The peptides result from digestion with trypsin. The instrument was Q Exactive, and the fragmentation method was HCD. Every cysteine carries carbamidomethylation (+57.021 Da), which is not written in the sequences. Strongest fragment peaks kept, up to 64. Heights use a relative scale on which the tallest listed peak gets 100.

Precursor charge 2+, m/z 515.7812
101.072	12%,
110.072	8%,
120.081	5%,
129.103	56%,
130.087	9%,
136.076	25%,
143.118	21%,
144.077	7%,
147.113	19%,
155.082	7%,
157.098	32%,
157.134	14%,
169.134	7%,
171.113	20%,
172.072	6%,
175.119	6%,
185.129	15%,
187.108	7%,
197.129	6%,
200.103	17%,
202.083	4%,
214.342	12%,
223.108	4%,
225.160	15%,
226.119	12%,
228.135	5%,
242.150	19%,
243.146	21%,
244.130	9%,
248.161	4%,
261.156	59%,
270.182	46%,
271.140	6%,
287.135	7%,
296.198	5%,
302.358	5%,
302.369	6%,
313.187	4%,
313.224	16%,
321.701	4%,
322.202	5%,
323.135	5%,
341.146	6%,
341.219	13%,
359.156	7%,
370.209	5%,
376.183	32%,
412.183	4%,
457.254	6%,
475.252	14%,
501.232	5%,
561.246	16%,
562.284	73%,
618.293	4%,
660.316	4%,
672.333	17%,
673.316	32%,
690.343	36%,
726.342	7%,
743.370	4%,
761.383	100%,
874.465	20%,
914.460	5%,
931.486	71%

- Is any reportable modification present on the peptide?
  None to report.

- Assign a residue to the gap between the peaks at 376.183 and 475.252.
  Spacing 99.069 -> valine (V), residue mass 99.068.

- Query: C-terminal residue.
  Residue: lysine (K).

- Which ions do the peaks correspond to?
  147.11 is y1+ +K; 261.16 is y2+ +N; 376.18 is y3+ +D; 475.25 is y4+ +V; 562.28 is y5+ +S; 690.34 is y6+ +Q; 761.38 is y7+ +A; 874.47 is y8+ +L; 931.49 is y9+ +G; 157.10 is b2+ +VG; 270.18 is b3+ +L; 341.22 is b4+ +A; 130.09 is y1-NH3+; 243.15 is y2-H2O+; 244.13 is y2-NH3+; 359.16 is y3-NH3+; 672.33 is y6-H2O+; 673.32 is y6-NH3+; 743.37 is y7-H2O+; 914.46 is y9-NH3+; 129.10 is a2+; 313.22 is a4+; 143.12 is internal GL-CO; 157.13 is internal LA-CO; 171.11 is internal GL; 185.13 is internal LA; 187.11 is internal SV; 200.10 is internal AQ; 242.15 is internal GLA; 287.14 is internal AQS; 313.19 is internal LAQ; 370.21 is internal GLAQ; 101.07 is immonium Q

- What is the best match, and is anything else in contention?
  VGLAQSVDNK (confidence 99%)